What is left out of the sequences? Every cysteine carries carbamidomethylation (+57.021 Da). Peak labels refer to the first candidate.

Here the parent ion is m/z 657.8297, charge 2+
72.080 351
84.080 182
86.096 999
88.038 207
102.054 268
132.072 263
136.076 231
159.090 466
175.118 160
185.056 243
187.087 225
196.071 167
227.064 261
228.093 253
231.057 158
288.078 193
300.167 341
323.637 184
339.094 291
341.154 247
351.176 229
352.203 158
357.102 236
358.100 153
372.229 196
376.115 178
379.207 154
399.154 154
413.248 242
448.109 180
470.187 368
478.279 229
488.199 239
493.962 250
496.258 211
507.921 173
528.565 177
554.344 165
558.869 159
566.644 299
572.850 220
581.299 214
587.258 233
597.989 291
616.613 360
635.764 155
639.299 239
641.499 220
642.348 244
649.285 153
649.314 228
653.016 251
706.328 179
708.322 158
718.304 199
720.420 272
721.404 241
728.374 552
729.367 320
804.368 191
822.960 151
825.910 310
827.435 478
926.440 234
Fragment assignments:
86.10: immonium L/I
728.37: y6
827.44: y7
470.19: b5-H2O
72.08: immonium V
488.20: b5
357.10: b4-H2O
587.26: b6
136.08: immonium Y
478.28: y4
649.31: precursor-NH3(2+)
88.04: a1
288.08: b3
175.12: y1
231.06: b2
379.21: y3
Shortlist:
1) DDGSLVSYVGFR, highly likely
Chemical formula: C58H87N15O20 | Precursor mass error: +14.9 ppm | Bond coverage: 7 of 11 | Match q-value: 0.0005 | From protein: Glutamate dehydrogenase (L484_017087, W9S9M7) | Location: 44-55 | Stretches of unproven order: S4-L5, S7-Y8, G10-F11

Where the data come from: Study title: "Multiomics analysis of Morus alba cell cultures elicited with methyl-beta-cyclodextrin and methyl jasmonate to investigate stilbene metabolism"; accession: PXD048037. Organism of origin: Morus alba. Conditions of this sample: material: suspension culture cells; extract: total protein, phenol extraction, tryptic digest. Protease: trypsin. Instrument = 6550 iFunnel Q-TOF LC/MS; fragmentation = CID.